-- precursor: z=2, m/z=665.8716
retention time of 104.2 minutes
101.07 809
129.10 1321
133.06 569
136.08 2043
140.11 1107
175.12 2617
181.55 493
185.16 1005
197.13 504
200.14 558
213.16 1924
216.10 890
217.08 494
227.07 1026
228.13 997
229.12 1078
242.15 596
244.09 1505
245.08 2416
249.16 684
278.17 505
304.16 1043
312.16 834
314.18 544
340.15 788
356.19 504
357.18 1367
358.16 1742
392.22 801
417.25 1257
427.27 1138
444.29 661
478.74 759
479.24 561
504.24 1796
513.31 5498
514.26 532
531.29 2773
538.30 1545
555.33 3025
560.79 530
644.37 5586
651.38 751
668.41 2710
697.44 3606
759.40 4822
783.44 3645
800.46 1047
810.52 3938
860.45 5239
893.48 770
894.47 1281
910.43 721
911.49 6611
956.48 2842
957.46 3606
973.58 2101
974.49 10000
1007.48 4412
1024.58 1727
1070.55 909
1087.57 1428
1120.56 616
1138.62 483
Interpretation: EDLYLK(+56.03)PIQR
Match probability: 0.90
Formula: C61H99N15O18 | Theoretical neutral mass: 1329.7293 Da | Mass error: -0.5 ppm | Share of listed intensity explained: 23% | Bond coverage: 6 of 9 | Organism: Homo sapiens | Measured neutral mass: 1329.729 Da | Order not shown by the fragments: E1-D2, P7-Q9
Peak identities:
ion	m/z
immonium Q	101.07
immonium Y	136.08
y1	175.12
a2	217.08
b2-H2O	227.07
b2	245.08
b3-H2O	340.15
b3	358.16
y4	513.31
y5	697.44
y6	810.52
y7	973.58
b9-H2O	1138.62

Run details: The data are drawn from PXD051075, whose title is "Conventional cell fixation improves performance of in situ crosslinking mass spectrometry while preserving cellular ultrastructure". Species listed for the study: Escherichia coli and Homo sapiens. Cleaved with trypsin. Note that the data were acquired on Orbitrap Eclipse with HCD fragmentation.